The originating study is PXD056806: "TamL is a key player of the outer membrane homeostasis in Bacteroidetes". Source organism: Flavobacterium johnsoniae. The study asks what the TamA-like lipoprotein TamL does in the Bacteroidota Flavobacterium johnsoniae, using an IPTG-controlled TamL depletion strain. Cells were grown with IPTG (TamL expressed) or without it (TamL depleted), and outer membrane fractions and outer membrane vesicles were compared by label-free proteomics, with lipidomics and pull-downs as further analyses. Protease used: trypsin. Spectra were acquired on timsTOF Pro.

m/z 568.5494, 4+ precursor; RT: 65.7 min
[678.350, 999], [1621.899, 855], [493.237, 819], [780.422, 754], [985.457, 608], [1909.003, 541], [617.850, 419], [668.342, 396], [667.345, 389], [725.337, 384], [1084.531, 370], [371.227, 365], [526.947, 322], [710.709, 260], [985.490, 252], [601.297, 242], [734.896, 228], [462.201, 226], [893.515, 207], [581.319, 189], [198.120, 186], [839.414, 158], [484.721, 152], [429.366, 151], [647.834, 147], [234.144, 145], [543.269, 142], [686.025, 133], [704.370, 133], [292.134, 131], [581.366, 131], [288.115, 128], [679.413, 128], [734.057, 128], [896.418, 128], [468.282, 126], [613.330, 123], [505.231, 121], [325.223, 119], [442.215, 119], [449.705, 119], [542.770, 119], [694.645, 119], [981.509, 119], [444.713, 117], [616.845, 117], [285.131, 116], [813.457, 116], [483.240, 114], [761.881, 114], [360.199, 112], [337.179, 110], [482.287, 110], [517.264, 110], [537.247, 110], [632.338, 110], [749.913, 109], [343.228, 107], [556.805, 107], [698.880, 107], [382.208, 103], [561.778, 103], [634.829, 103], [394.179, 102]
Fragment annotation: 667.345 = y5 | 780.422 = y6 +I | 893.515 = y7 +L | 698.880 = y11^2 | 1621.899 = y13 +PK | 613.330 = y15^3 +TD | 1909.003 = y16 +A | 734.057 = y19^3 +AGY | 382.208 = y6-17^2 | 601.297 = PKYPD internal
Proposed peptide: AAGYATDPKYPDKLISYIER
Conf.: 0.90
Could also be: none
Formula: C104H159N25O32 | Monoisotopic mass: 2270.1583 Da | Intensity explained: 24% | Backbone bonds with an ion: 8 of 19 | Protein match: Peptidoglycan hydrolase (SAMN05444388_11381, A0A1M5UBY8) | Precursor neutral mass: 2270.168 Da